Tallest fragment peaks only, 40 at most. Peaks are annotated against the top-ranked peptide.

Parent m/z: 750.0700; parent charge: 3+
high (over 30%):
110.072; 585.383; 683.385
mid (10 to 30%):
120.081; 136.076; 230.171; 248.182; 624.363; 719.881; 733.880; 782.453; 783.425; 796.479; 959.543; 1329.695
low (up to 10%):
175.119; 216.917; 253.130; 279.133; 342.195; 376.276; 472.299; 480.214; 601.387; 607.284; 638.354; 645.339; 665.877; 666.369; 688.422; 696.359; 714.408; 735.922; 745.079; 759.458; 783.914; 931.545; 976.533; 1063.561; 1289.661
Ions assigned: 175.119 y1; 683.385 y7; 342.195 y7 2+; 782.453 y8; 976.533 y10; 1063.561 y11; 1289.661 y13; 645.339 y13 2+; 472.299 b2; 585.383 b3; 796.479 b5; 959.543 b6; 1329.695 b10; 733.880 b11 2+; 931.545 a6; 607.284 internal PESGHV; 110.072 imm. H; 136.076 imm. Y; 230.171 whole tag
Possible identities: {"(tmt)-EILPNYPESGHVPPLSGGR": "99%"}
Calculated mass: 2247.1851 Da; Precursor mass error: +1.4 ppm; Explained intensity: 67%; Cleavages seen: 10 of 18; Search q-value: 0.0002; Protein: Nidogen-2 (Nid2, B5DFC9); Residues: 460-478; Order not fixed by the main ion series: E1-I2, P4-N5, P7-E8, P13-G18

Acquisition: Organism(s): Rattus norvegicus. Sample conditions: material: adenohypophysis; multiplexed conditions: negative control and GnRH (gonadorelin) treated. Enzymatic digestion was performed using trypsin. MS/MS on Q Exactive HF, fragmentation by HCD.